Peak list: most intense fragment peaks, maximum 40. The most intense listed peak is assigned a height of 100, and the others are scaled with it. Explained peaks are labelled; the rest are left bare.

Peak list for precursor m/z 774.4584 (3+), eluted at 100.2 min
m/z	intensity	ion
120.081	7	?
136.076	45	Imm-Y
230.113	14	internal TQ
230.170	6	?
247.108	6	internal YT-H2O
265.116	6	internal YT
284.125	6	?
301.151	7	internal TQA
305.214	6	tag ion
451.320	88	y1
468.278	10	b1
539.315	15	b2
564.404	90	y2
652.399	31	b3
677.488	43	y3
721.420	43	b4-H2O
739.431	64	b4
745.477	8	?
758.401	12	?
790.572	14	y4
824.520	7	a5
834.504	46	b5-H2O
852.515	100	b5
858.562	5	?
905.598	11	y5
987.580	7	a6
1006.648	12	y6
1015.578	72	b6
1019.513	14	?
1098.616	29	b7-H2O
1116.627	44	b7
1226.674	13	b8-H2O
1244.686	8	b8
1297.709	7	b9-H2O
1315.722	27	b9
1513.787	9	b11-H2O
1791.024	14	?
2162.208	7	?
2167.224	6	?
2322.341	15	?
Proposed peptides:
#1 [+304.2071]-YALSLYTQATDLLIK[+304.2071] (high)
Mods: a TMTpro tag on the N-terminus and a TMTpro tag on K15; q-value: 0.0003; Species: Rattus norvegicus; Neutral mass: 2320.353 Da; Order not fixed by the main ion series: none

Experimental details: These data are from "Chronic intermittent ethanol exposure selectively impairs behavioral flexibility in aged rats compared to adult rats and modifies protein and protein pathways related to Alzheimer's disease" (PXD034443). The sample was sourced from Rattus norvegicus. Enzyme: trypsin. Instrument for these spectra: Q Exactive HF.